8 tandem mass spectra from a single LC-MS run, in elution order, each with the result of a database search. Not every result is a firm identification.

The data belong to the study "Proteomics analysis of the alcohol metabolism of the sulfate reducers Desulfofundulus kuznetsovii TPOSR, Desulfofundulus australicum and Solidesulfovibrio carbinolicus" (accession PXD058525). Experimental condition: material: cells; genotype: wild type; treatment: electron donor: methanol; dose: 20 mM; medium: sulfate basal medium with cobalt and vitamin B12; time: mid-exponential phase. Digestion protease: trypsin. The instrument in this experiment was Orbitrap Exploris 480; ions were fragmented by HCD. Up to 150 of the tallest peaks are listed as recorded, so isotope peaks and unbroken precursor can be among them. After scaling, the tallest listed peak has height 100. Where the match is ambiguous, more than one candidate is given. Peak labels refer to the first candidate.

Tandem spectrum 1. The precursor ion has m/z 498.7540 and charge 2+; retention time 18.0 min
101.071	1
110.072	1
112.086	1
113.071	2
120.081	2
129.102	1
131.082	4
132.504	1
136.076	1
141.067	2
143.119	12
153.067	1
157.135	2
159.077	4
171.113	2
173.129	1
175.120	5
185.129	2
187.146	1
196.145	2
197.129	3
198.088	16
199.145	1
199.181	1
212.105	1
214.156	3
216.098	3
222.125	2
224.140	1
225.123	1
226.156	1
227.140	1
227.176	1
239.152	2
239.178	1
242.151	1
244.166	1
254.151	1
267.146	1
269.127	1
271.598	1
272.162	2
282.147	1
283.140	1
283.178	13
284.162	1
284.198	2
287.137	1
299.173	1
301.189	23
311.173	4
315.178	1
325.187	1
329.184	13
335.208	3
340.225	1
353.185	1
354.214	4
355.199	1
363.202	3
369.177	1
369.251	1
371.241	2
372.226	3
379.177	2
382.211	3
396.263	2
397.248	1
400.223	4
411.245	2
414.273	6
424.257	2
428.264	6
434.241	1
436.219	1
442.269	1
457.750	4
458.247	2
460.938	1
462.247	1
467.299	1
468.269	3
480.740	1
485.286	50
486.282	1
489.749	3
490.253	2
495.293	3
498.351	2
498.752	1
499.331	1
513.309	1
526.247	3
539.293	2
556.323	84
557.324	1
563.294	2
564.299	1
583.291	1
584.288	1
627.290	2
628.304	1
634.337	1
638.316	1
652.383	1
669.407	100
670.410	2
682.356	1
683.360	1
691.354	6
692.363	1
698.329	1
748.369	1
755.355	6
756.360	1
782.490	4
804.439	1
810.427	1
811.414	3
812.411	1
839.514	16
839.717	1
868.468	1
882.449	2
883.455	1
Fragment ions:
* 691.35 = y7-CH4SO
* 755.36 = y7
* 175.12 = y1
* 214.16 = a2
* 489.75 = prec-H2O++
* 526.25 = y4
* 563.29 = y5-CH4SO
* 627.29 = y5
* 379.18 = y3
* 490.25 = prec-H2O++ isotope
* 120.08 = imm. F
* 315.18 = y3-CH4SO
* 462.25 = y4-CH4SO
* 692.36 = y7-CH4SO isotope
* 242.15 = b2
* 756.36 = y7 isotope
* 224.14 = b2-H2O
* 101.07 = a1
* 225.12 = b2-NH3
* 369.18 = y7-H2O++
* 299.17 = b3
* 698.33 = y6
* 564.30 = y5-CH4SO isotope
* 804.44 = y8-CH4SO
* 353.19 = b4-NH3
* 282.15 = b3-NH3
* 634.34 = y6-CH4SO
* 498.75 = prec++
* 112.09 = imm. R-NH3
Putative peptide: QLGATFGM[Oxidation]R
Conf.: 0.90
Looks chimeric with: GTGIIAGGPVR (2+), giving b2 159.08, b3 216.10, b4 329.18, y3 371.24, y4 428.26, b5 442.27, y5 485.29, b6 513.31, y6 556.32, y7 669.41, y8 782.49, y9 839.51

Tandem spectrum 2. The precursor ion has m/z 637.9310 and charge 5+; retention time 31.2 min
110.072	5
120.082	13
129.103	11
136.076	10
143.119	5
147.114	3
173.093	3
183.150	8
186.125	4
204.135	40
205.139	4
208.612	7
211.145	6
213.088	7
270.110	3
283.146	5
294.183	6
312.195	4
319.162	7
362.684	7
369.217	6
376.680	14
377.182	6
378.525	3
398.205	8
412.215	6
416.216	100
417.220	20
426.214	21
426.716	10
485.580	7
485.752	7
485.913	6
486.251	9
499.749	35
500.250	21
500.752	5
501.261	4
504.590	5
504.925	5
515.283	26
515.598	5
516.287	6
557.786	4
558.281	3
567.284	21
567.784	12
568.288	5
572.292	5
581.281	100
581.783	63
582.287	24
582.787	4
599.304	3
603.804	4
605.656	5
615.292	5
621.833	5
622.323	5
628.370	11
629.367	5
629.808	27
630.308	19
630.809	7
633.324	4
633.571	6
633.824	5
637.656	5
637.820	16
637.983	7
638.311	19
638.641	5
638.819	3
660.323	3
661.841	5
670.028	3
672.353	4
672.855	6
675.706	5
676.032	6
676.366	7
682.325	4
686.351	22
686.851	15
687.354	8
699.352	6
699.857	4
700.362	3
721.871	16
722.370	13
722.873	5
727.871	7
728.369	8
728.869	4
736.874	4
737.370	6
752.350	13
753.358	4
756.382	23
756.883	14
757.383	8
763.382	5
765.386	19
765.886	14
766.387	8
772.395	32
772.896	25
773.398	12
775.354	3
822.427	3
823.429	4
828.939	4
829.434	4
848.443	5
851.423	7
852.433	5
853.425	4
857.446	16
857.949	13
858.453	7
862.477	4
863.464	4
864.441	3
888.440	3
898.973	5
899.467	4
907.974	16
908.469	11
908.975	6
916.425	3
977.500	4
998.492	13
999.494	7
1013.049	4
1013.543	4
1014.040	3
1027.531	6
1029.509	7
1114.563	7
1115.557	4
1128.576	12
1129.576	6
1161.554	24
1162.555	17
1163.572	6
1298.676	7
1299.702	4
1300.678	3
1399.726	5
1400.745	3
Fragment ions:
* 416.22 = y4
* 581.28 = b10++
* 581.78 = b10++ isotope
* 204.14 = y2
* 499.75 = b9++
* 772.40 = y14++
* 629.81 = b11++
* 515.28 = y5
* 772.90 = y14++ isotope
* 582.29 = b10++ 2nd isotope
* 1161.55 = b10
* 756.38 = b14-H2O++
* 686.35 = b12++
* 426.21 = b8++
* 500.25 = b9++ isotope
* 417.22 = y4 isotope
* 765.39 = b14++
* 630.31 = b11++ isotope
* 1162.56 = b10 isotope
* 721.87 = y13++
* 857.45 = y16++
* 907.97 = b17++
* 686.85 = b12++ isotope
* 756.88 = b14-H2O++ isotope
* 376.68 = b7++
* 765.89 = b14++ isotope
* 857.95 = y16++ isotope
* 752.35 = b7
* 998.49 = b9
* 120.08 = imm. F
* 722.37 = y13++ isotope
* 773.40 = y14++ 2nd isotope
* 129.10 = y1-H2O
* 628.37 = y6
* 908.47 = b17++ isotope
* 136.08 = imm. Y
* 426.72 = b8++ isotope
* 398.21 = y4-H2O
* 757.38 = b14-H2O++ 2nd isotope
* 687.35 = b12++ 2nd isotope
* 183.15 = internal-PL-CO
* 766.39 = b14++ 2nd isotope
* 728.37 = b13-H2O++ isotope
* 851.42 = b8
* 999.49 = b9 isotope
* 858.45 = y16++ 2nd isotope
* 727.87 = b13-H2O++
* 208.61 = y4++
* 1114.56 = y10
* 213.09 = internal-PD
* 630.81 = b11++ 2nd isotope
* 319.16 = y3
* 377.18 = b7++ isotope
* 908.98 = b17++ 2nd isotope
* 516.29 = y5 isotope
* 294.18 = internal-PLT-H2O
* 1027.53 = b19-H2O++
* 369.22 = internal-PLTG
* 737.37 = b13++ isotope
* 211.15 = internal-PL
* 500.75 = b9++ 2nd isotope
* 605.66 = b17+++
* 722.87 = y13++ 2nd isotope
* 621.83 = y11++
* 615.29 = b6
* 898.97 = b17-H2O++
* 848.44 = y16-H2O++
* 852.43 = b8 isotope
* 110.07 = imm. H
* 829.43 = y15++ isotope
* 736.87 = b13++
* 205.14 = y2 isotope
* 582.79 = b10++ 3rd isotope
* 1013.54 = y19++ isotope
* 977.50 = y9
* 728.87 = b13-H2O++ 2nd isotope
* 186.13 = y2-H2O
* 862.48 = y8
* 753.36 = b7 isotope
* 312.20 = internal-PLT
* 828.94 = y15++
* 899.47 = b17-H2O++ isotope
* 823.43 = a8
* 1013.05 = y19++
* 557.79 = y10++
* 853.43 = b23+++
* 173.09 = internal-AT
* 270.11 = internal-PDG
* 147.11 = y1
* 1014.04 = y19++ 2nd isotope
Putative peptide: GATHFTHVFYPLTGLTAEKHDSFLVPDGK
Conf.: 0.99

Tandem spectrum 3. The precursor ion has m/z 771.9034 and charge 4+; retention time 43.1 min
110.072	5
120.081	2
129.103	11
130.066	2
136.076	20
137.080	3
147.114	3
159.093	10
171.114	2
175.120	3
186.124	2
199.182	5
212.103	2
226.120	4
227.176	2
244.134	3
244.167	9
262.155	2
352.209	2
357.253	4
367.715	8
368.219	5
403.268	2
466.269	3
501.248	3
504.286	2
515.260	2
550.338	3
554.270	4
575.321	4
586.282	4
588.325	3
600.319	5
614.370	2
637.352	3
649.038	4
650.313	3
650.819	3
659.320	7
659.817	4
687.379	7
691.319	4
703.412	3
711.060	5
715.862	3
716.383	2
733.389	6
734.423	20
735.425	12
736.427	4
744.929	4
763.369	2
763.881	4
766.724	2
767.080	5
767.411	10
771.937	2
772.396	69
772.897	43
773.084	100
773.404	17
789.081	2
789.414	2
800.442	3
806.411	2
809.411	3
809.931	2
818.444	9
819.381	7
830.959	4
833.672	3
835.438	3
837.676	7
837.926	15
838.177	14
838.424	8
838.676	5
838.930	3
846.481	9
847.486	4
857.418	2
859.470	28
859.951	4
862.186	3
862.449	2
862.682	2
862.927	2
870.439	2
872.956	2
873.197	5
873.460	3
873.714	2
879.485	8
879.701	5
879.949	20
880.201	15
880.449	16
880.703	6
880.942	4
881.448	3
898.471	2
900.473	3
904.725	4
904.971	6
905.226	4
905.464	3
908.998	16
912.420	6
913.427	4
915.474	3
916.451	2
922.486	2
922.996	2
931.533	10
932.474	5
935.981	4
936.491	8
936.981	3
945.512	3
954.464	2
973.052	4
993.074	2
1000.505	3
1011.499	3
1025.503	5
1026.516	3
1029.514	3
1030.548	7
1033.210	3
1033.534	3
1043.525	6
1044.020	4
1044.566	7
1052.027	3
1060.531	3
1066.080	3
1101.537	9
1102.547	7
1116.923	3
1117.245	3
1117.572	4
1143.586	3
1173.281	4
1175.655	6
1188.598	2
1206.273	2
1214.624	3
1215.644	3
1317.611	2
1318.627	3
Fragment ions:
* 129.10 = y1-H2O
* 159.09 = imm. W
* 767.41 = prec-H2O++++
* 1101.54 = y9
* 244.17 = y2
* 846.48 = b8
* 936.49 = b18++ isotope
* 1102.55 = y9 isotope
* 733.39 = b7
* 935.98 = b18++
* 847.49 = b8 isotope
* 357.25 = y3
* 147.11 = y1
* 1214.62 = y10
* 915.47 = y7
* 501.25 = b5-H2O
* 800.44 = y6
* 120.08 = imm. F
* 614.37 = y5
* 870.44 = b17-H2O++
* 186.12 = b2
Putative peptide: GKDFATLIPKDPTNSDGIIGEDWAWLPK
Conf.: 0.90

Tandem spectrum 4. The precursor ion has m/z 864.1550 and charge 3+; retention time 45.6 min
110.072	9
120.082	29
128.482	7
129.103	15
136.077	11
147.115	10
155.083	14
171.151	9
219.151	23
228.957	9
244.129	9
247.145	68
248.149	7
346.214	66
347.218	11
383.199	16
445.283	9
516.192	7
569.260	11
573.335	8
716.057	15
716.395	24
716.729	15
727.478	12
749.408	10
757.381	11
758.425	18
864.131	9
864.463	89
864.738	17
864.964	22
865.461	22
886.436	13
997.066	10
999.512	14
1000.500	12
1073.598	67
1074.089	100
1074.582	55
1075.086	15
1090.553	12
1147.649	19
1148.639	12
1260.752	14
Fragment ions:
* 247.15 = b2
* 1073.60 = y21++
* 346.21 = b3
* 120.08 = imm. F
* 219.15 = a2
* 1147.65 = y11
* 129.10 = y1-H2O
* 155.08 = internal-PG
* 1260.75 = y12
* 727.48 = y7
* 569.26 = internal-PGVEGE
* 347.22 = b3 isotope
* 147.12 = y1
* 110.07 = imm. H
* 445.28 = b4
* 248.15 = b2 isotope
Putative peptide: FVVVPGVEGELGFLPDHAPLVSALK
Conf.: 0.90

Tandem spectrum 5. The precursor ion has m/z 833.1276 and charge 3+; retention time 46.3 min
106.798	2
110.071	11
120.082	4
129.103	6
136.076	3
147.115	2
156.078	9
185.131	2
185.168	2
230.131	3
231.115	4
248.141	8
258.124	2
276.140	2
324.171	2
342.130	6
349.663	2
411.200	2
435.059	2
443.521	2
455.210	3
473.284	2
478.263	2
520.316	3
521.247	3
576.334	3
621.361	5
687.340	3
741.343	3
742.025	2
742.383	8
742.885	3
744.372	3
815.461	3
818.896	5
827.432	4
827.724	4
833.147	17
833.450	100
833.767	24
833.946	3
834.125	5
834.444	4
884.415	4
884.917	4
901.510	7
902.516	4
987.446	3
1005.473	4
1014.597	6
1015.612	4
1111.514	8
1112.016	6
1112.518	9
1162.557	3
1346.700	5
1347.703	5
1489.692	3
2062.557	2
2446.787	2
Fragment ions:
* 110.07 = imm. H
* 742.38 = b13++
* 901.51 = y8
* 1014.60 = y9
* 1346.70 = b12
* 1347.70 = b12 isotope
* 902.52 = y8 isotope
* 120.08 = imm. F
* 576.33 = y10++
* 742.89 = b13++ isotope
* 473.28 = y4
Putative peptide: ATESIFRELDAIHLSDLLVQAR
Conf.: 0.60

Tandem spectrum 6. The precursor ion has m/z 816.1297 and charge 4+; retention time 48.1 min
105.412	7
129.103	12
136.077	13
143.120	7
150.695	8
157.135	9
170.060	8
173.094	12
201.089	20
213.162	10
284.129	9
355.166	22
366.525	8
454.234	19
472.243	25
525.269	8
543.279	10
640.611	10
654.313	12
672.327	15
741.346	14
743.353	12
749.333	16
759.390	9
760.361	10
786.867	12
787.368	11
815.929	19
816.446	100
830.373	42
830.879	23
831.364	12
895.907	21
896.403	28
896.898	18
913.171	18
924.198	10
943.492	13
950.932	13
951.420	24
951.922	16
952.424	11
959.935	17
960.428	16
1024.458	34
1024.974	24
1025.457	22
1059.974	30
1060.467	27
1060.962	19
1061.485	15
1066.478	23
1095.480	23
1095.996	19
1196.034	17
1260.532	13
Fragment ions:
* 830.37 = y15++
* 1024.46 = y18++
* 1059.97 = y19++
* 896.40 = y16++ isotope
* 1060.47 = y19++ isotope
* 472.24 = b5
* 951.42 = y17-NH3++
* 1095.48 = y20++
* 830.88 = y15++ isotope
* 1066.48 = y9
* 355.17 = b4-H2O
* 895.91 = y16++
* 201.09 = b2
* 454.23 = b5-H2O
* 1060.96 = y19++ 2nd isotope
* 896.90 = y16++ 2nd isotope
* 959.94 = y17++
* 951.92 = y17-NH3++ isotope
* 749.33 = y6
* 672.33 = b7
* 741.35 = b8-H2O
* 943.49 = b10
* 1260.53 = y11
* 950.93 = y17-H2O++
* 654.31 = b7-H2O
* 786.87 = y14++
* 173.09 = a2
* 952.42 = y17-NH3++ 2nd isotope
* 787.37 = y14++ isotope
* 543.28 = b6
* 284.13 = b3-H2O
* 525.27 = b6-H2O
Putative peptide: EATAVAESLAEAAEQMSAQIGHSTEGMEEQR
Conf.: 0.90

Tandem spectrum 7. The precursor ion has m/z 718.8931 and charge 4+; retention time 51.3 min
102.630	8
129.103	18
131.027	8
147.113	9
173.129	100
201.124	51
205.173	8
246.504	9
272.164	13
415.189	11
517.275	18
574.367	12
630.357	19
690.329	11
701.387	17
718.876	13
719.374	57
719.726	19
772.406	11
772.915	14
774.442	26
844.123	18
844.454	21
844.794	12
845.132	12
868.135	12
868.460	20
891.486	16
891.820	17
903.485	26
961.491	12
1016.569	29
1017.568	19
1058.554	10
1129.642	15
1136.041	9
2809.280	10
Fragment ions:
* 173.13 = a2
* 201.12 = b2
* 1016.57 = y9
* 774.44 = y7
* 903.49 = y8
* 844.45 = y24+++ isotope
* 1017.57 = y9 isotope
* 129.10 = y1-H2O
* 844.12 = y24+++
* 701.39 = y19+++
* 891.82 = y26+++ isotope
* 891.49 = y26+++
* 1129.64 = y10
* 272.16 = b3
* 845.13 = y24+++ 3rd isotope
* 574.37 = y5
* 844.79 = y24+++ 2nd isotope
* 772.41 = y14++
* 147.11 = y1
Putative peptide: SLAAGQDAGFKVLAGEIDILEAEADKIK
Conf.: 0.90

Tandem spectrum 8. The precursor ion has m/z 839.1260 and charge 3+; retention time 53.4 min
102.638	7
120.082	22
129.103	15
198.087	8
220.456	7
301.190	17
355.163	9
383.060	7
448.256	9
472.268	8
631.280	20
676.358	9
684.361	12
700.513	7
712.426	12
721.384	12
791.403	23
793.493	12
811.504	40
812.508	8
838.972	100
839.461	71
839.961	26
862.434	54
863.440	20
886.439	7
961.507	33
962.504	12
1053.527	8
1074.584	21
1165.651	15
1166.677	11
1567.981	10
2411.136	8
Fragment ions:
* 862.43 = y8
* 811.50 = b7
* 961.51 = y9
* 791.40 = y7
* 120.08 = imm. F
* 1074.58 = y10
* 863.44 = y8 isotope
* 301.19 = y3
* 129.10 = y1-H2O
* 1165.65 = b11
* 793.49 = b7-H2O
* 962.50 = y9 isotope
* 712.43 = b6
* 721.38 = b13++
* 355.16 = internal-PAEG
* 448.26 = y4
* 676.36 = y6
* 812.51 = b7 isotope
Putative peptide: EVLKELVPAEGFELVADEVFGPK
Conf.: 0.90